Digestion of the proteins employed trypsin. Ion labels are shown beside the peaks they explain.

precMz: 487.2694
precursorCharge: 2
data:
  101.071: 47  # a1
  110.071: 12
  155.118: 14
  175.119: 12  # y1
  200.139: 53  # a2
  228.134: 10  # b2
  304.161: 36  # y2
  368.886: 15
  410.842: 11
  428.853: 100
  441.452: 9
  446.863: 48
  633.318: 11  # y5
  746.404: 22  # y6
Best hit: QVLTVEER (95%)
PTMs: none | Calculated mass: 972.5240 Da | Intensity explained: 48% | Backbone bonds with an ion: 4 of 7 | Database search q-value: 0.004 | Neutral mass: 972.524 Da | Order not fixed by the main ion series: Q1-V2, T4-E6